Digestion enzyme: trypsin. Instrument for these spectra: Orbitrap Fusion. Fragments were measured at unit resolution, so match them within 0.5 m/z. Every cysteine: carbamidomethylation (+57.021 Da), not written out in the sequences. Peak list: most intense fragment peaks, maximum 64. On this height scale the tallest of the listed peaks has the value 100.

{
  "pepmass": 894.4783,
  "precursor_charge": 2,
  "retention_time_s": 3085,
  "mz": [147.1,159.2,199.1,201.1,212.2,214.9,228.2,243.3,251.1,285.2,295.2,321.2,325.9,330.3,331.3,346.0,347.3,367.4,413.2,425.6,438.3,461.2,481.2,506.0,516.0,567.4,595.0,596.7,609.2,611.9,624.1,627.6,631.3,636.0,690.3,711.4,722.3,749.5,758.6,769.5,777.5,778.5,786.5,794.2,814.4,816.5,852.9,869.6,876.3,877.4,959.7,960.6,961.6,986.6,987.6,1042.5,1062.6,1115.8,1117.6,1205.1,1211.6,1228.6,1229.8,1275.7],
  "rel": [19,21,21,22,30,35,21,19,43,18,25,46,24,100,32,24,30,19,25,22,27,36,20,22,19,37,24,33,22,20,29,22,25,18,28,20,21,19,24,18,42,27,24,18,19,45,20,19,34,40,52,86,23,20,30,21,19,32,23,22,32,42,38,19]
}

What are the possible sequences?
DVDMVIEAVIENISLK (near certain, 99%)

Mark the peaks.
147.1 [y1], 347.3 [y3], 816.5 [y7], 986.6 [y9], 1115.8 [y10], 1228.6 [y11], 214.9 [b2], 330.3 [b3], 461.2 [b4], 243.3 [y2-NH3]

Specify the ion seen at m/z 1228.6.
The ion y11 gives the peak at m/z 1228.6; it corresponds to the last 11 residues (IEAVIENISLK), charge 1+.